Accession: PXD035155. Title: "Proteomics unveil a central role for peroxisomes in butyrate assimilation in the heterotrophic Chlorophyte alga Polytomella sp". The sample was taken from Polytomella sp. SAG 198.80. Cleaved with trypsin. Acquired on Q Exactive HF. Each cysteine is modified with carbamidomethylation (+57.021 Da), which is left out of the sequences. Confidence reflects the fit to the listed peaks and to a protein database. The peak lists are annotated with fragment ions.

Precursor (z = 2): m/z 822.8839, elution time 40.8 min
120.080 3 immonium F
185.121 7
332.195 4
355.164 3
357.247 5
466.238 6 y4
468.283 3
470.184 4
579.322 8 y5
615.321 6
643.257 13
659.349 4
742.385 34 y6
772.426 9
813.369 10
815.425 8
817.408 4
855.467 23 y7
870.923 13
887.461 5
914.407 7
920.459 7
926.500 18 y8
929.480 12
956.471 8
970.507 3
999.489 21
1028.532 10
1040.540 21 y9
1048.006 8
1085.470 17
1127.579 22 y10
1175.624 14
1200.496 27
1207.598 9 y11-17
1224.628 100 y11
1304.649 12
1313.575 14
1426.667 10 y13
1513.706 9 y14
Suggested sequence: MSSDPSNAIYLFSGR
Probability: 99%
Mods: none | Theoretical neutral mass: 1643.7614 Da | Matched intensity: 51% | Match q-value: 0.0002 | Residues the ladder does not order: S3-D4, F12-R15